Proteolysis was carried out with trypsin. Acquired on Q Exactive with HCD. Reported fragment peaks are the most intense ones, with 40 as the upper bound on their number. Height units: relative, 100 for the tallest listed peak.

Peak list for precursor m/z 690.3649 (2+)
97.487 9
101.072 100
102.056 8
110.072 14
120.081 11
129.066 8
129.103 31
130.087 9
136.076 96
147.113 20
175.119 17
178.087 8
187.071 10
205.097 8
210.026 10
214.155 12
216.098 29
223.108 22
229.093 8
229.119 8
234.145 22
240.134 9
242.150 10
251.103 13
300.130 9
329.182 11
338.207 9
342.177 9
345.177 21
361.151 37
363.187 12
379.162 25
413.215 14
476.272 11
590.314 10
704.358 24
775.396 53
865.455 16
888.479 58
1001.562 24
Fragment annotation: y1 +K (147.113) | y2 +S (234.145) | y3 +E (363.187) | y4 +L (476.272) | y5 +N (590.314) | y6 +N (704.358) | y7 +A (775.396) | y8 +L (888.479) | y9 +I (1001.562) | b2 +YS (251.103) | b3 +Q (379.162) | y1-H2O (129.103) | y1-NH3 (130.087) | y3-H2O (345.177) | b3-H2O (361.151) | a2 (223.108) | int(QI-CO) (214.155) | int(SQ) (216.098) | int(NN) (229.093) | int(QI) (242.150) | int(ANN) (300.130) | int(SQI) (329.182) | int(NNL) (342.177) | int(LANN) (413.215) | Imm-Q (101.072) | Imm-E (102.056) | Imm-Y (136.076)
Best hit: YSQILANNLESK - secure
PTMs: none
Monoisotopic mass: 1378.7092 Da
Precursor error: +4.3 ppm
Explained intensity: 84%
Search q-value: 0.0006